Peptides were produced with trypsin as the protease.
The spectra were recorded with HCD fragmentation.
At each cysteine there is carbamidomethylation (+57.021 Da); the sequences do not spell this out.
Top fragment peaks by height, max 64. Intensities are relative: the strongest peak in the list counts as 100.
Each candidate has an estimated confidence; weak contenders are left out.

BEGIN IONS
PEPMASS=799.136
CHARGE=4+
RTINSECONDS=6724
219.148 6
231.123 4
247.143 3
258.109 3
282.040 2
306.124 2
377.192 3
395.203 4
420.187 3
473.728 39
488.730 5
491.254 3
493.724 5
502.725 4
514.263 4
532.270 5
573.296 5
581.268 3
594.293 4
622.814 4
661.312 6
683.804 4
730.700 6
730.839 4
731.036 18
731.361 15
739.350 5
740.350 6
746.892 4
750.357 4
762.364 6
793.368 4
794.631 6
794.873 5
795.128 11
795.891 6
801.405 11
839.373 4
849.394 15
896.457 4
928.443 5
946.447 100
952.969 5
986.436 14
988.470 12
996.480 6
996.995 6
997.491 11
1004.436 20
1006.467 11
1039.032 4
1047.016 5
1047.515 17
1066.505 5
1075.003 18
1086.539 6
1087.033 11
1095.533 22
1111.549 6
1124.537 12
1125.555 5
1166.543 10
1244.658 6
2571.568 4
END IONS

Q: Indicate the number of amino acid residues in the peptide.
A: It contains 28 residues.

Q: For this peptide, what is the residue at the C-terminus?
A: Arginine, symbol R.

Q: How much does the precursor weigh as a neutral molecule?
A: Using (m/z − 1.00728) × 4, the mass is 3192.515 Da.

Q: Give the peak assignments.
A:
377.192  b3-H2O
395.203  b3
420.187  b7-H2O++
473.728  y8++
493.724  b8-H2O++
502.725  b8++
514.263  y4-H2O
532.270  y4
581.268  b5
661.312  y5
730.700  y20+++
730.839  y13-NH3++
739.350  y13++
762.364  y6
793.368  b14-H2O++
794.631  parent-H2O++++
794.873  parent-NH3++++
795.128  parent-NH3++++ 13C
795.891  y14++
839.373  b7-H2O
849.394  y7
928.443  y8-H2O
946.447  y8
952.969  y17++
986.436  b8-H2O
996.480  y18++
997.491  b18-H2O++
1004.436  b8
1006.467  b18++
1047.016  y19++
1066.505  b19-NH3++
1075.003  b19++
1086.539  y20-H2O++
1087.033  y20-NH3++
1095.533  y20++
1124.537  b20++

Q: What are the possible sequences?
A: EKHGEEFFPTSNSLLHGTHVPSTEEIDR - 99%

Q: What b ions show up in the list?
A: b3, b5, b8, b18, b19 and b20.